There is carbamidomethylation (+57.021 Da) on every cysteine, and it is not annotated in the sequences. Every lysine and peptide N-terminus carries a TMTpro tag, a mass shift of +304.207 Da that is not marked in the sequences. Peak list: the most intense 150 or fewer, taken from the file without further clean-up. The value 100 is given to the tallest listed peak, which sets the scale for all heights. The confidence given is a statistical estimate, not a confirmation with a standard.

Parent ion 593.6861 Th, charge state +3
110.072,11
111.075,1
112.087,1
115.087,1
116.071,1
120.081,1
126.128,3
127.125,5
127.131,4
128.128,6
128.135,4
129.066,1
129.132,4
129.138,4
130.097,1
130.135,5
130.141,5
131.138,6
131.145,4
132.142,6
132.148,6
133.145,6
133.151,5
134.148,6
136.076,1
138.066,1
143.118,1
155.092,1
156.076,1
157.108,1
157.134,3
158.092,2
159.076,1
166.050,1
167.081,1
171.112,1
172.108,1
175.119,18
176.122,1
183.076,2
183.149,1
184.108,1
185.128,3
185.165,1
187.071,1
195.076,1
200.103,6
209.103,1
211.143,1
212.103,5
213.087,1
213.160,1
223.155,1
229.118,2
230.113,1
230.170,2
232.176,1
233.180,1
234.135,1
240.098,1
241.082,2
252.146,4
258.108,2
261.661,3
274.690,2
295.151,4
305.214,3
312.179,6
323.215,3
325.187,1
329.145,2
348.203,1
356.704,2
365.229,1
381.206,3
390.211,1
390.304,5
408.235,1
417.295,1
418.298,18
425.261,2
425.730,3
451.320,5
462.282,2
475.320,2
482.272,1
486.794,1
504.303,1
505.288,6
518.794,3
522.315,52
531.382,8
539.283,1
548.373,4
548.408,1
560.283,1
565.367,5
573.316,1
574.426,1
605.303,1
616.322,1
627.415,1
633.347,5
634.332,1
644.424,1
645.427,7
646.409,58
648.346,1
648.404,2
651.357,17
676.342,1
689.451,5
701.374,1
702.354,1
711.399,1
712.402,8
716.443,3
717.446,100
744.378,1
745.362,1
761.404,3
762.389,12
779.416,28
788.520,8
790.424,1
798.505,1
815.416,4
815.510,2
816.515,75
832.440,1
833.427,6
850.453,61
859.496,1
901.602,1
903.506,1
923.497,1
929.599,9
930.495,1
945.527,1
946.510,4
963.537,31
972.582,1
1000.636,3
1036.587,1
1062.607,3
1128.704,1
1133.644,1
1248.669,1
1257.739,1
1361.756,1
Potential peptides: {"ILDAVIAQEPLHR": "near certain"}
Mods: only the fixed ones | Calculated mass: 1778.0375 Da | Mass error: -0.6 ppm | Intensity explained: 88% | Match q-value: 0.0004 | Organism: Python bivittatus | Precursor neutral mass: 1778.036 Da | Residues the ladder does not order: none
Peak annotations: y(1) +R at 175.119, y(2) +H at 312.179, y(3) +L at 425.261, y(4) +P at 522.315, y(4)++ at 261.661, y(5) +E at 651.357, y(6) +Q at 779.416, y(6)++ at 390.211, y(7) +A at 850.453, y(7)++ at 425.730, y(8) +I at 963.537, y(8)++ at 482.272, y(9) +V at 1062.607, y(10) +A at 1133.644, y(11) +D at 1248.669, y(12) +L at 1361.756, b(1) +I at 418.298, b(2) +L at 531.382, b(3) +D at 646.409, b(4) +A at 717.446, b(5) +V at 816.515, b(6) +I at 929.599, b(7) +A at 1000.636, b(8) +Q at 1128.704, b(9) +E at 1257.739, y(1)-H2O at 157.108, y(1)-NH3 at 158.092, y(2)-NH3 at 295.151, y(3)-NH3 at 408.235, y(4)-H2O at 504.303, y(4)-NH3 at 505.288, y(5)-H2O at 633.347, y(5)-NH3 at 634.332, y(6)-H2O at 761.404, y(6)-NH3 at 762.389, y(6)-H2O++ at 381.206, y(7)-H2O at 832.440, y(7)-NH3 at 833.427, y(8)-H2O at 945.527, y(8)-NH3 at 946.510, y(11)-NH3++ at 616.322, b(5)-H2O at 798.505, a(1) at 390.304, a(4) at 689.451, a(5) at 788.520, a(6) at 901.602, int. AV-CO at 143.118, int. IA-CO at 157.134, int. DA-CO at 159.076, int. AV at 171.112, int. AQ-CO at 172.108, int. PL-CO at 183.149, int. IA at 185.128, int. VI-CO at 185.165, int. DA at 187.071, int. AQ at 200.103, int. PL at 211.143, int. VI at 213.160, int. LD at 229.118, int. QE-CO at 230.113, int. QE-H2O at 240.098, int. QE at 258.108, int. AQE at 329.145, int. PLH at 348.203, immonium H at 110.072, immonium R-NH3 at 112.087, tag ion at 305.214, reporter ion at 126.128, reporter ion at 127.125, reporter ion at 127.131, reporter ion at 128.128, reporter ion at 128.135, reporter ion at 129.132, reporter ion at 129.138, reporter ion at 130.135, reporter ion at 130.141, reporter ion at 131.138, reporter ion at 131.145, reporter ion at 132.142, reporter ion at 132.148, reporter ion at 133.145, reporter ion at 133.151, reporter ion at 134.148, immonium H iso1 at 111.075, y(1) iso1 at 176.122

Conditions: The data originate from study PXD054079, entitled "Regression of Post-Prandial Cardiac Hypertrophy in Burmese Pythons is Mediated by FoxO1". Sample source (organism): Python bivittatus. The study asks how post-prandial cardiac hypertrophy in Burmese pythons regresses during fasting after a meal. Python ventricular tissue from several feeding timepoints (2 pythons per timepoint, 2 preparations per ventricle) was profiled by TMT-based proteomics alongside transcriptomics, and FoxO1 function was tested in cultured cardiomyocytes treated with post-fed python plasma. Recorded for this sample: material: heart ventricle tissue; mixed: pooled feeding timepoints (TMT multiplex). Peptides were produced with trypsin as the protease. The instrument was Q Exactive HF-X. Fragments with a clear isotope pattern were recalculated as singly charged ions.